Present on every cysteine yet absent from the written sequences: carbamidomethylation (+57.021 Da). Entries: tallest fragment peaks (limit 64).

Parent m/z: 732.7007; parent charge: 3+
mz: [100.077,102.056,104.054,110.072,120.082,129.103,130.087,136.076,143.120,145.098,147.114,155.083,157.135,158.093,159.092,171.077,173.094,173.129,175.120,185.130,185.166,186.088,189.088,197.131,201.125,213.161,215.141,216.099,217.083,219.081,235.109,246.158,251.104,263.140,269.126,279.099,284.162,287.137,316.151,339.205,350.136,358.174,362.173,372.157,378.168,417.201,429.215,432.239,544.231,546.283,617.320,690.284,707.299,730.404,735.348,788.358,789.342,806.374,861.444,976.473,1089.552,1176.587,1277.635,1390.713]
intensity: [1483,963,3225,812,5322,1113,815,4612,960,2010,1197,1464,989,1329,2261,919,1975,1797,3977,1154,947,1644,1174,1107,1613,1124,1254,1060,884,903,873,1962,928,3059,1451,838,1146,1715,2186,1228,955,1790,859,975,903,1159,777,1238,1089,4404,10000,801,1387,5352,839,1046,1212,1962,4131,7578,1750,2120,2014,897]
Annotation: y5 at 617.320, y8 at 976.473, y6 at 730.404, immonium Y at 136.076, y4 at 546.283, y7 at 861.444, y1 at 175.120, immonium M at 104.054, internal YV at 263.140, immonium W at 159.092, internal SLD at 316.151, y10 at 1176.587, y11 at 1277.635, a2 at 145.098, b2 at 173.094, y2 at 246.158, b8 at 806.374, internal SL-CO at 173.129, b4 at 358.174, y9 at 1089.552, b3 at 287.137, internal NA at 186.088, internal SL at 201.125, b2-H2O at 155.083, b3-H2O at 269.126, b7 at 707.299, y1-NH3 at 158.093, internal LT at 215.141, y3 at 432.239, b8-NH3 at 789.342, internal TS at 189.088, internal TSLD at 417.201, internal IA at 185.130, internal VL at 213.161, internal LT-H2O at 197.131, internal TN at 216.099, b8-H2O at 788.358, internal IA-CO at 157.135, internal NAAD at 372.157, internal ADY at 350.136, internal VL-CO at 185.166, internal DY-CO at 251.104, internal TS-H2O at 171.077, internal DYV at 378.168, y12 at 1390.713, internal DY at 279.099, b7-NH3 at 690.284, b5 at 429.215
Proposed peptide: ATNAADYVLTSLDMIANWAR, 0.99
Modifications: none | Precursor mass error: +5.5 ppm | Explained intensity: 83% | Backbone bonds with an ion: 17 of 19 | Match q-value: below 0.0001 | Protein match: Fesur1p (FESUR1, Q5ADP7) | Species: Candida albicans | Measured neutral mass: 2195.080 Da | Stretches of unproven order: A1-T2, D6-Y7

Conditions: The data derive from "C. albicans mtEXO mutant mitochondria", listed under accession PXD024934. The sample is from Candida albicans. Sample conditions: material: isolated mitochondria; extract: FASP trypsin digest. Proteolytic enzyme: trypsin. Spectra were acquired by HCD fragmentation; the instrument was LTQ Orbitrap Elite.